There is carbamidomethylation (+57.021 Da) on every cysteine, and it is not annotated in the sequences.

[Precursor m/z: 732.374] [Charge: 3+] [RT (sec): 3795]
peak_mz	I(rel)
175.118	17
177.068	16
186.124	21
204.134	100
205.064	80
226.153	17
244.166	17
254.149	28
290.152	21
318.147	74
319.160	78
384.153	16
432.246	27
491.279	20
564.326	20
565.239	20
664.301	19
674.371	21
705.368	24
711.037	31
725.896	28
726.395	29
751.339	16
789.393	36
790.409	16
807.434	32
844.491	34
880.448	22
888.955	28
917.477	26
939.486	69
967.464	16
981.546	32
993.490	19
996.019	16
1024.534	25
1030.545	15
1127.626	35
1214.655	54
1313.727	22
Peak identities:
ion	m/z
y2	204.134
y3	319.160
y4	432.246
y6	674.371
y7	789.393
y8	917.477
y10	1127.626
y10²⁺	564.326
y11	1214.655
y12	1313.727
y13²⁺	725.896
y14²⁺	807.434
y15²⁺	888.955
y16²⁺	939.486
y17²⁺	996.019
y18²⁺	1024.534
b2	205.064
b3	318.147
y2-H2O	186.124
y15-NH3²⁺	880.448
b3-CH4SO	254.149
a2	177.068
a3	290.152
p-CH4SO³⁺	711.037
internal-TYYH	565.239
y13²⁺ M+1	726.395
Candidates:
- M(+15.99)GLTYYHVSPLKDLEIN(+0.98)GK: high, 99%
Modifications: oxidation on M1 and deamidation on N17 | Chemical formula: C99H155N23O31S | Calculated mass: 2194.0980 Da | Explained intensity: 78% | Bond coverage: 15 of 18 | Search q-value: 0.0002 | Measured neutral mass: 2194.100 Da | Order taken from the database: P10-L11, L14-E15, G18-K19

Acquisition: Organism: Nasonia vitripennis. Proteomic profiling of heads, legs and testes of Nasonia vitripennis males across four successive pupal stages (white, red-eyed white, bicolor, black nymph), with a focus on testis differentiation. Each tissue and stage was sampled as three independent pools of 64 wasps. Enzyme: trypsin. The data come from Q Exactive HF.